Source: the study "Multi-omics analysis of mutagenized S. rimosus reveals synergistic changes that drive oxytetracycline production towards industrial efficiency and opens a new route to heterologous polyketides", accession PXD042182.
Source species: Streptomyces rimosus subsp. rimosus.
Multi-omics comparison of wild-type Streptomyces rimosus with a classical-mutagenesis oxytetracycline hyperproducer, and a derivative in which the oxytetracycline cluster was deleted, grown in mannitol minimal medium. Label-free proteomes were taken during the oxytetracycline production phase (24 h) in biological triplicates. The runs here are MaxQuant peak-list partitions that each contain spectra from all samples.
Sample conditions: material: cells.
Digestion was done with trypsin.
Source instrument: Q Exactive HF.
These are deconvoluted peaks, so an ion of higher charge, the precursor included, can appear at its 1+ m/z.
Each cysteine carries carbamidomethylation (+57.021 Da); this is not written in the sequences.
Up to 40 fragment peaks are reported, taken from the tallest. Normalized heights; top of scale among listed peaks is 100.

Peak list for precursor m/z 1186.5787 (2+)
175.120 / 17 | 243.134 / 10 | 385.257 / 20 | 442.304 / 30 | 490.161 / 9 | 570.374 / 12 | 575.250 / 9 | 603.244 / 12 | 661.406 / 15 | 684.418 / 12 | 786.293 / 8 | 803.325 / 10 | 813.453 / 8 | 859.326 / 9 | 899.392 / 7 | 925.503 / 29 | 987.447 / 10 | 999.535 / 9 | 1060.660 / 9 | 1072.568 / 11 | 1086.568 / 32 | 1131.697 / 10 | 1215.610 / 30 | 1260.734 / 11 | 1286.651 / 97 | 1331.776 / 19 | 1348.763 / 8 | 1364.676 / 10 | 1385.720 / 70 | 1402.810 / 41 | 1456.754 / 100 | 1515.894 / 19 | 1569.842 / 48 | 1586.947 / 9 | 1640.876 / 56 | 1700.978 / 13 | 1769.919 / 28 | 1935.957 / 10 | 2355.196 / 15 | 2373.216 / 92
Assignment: MEDNLEALAVAESWENGKPIR
Estimated confidence: 99%
Lower-ranked matches: -
Formula: C102H162N28O35S
Backbone bonds with an ion: 15 of 20
Source protein: EPTC-inducible aldehyde dehydrogenase (thcA, A0ABY3YSX5)
Residues: 92-112
Measured neutral mass: 2371.143 Da
Order not fixed by the main ion series: M1-N4, G17-K18, P19-I20
Ion assignments:
1456.754	y13
1286.651	y11
1385.720	y12
1640.876	y15
1569.842	y14
1086.568	y9
1215.610	y10
1769.919	y16
385.257	y3
175.120	y1
684.418	y6
570.374	y5
603.244	b5
803.325	b7
243.134	LE internal
987.447	b9
999.535	y8
575.250	a5
490.161	b4
786.293	b7-NH3
813.453	y7